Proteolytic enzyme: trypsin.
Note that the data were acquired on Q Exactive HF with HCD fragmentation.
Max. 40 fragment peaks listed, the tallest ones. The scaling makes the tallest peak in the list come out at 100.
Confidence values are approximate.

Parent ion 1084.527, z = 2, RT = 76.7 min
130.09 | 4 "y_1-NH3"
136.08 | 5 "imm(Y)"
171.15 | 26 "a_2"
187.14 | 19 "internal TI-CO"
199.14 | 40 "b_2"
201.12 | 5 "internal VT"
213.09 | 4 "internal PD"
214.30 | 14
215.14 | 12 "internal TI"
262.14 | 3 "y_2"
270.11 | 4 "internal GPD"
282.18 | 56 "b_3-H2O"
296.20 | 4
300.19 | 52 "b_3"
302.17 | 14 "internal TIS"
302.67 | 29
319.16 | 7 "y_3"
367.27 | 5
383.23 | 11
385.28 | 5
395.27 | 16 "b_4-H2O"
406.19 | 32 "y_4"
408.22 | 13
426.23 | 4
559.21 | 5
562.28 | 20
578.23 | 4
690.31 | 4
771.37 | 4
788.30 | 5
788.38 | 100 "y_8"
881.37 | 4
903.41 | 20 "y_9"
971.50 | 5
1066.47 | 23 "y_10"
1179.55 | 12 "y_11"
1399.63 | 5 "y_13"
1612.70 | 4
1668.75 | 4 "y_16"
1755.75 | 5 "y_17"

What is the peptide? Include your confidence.
VVTISGPDGYIYDPDGISGDK (confidence 99%)

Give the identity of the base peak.
m/z 788.38: y_8, the last 8 residues (PDGISGDK), charge 1+.

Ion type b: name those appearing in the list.
b2 and b3.

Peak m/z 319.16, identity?
The identity of the m/z 319.16 peak is y_3: the last 3 residues (GDK), charge 1+.

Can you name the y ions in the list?
y2, y3, y4, y8, y9, y10, y11, y13, y16 and y17.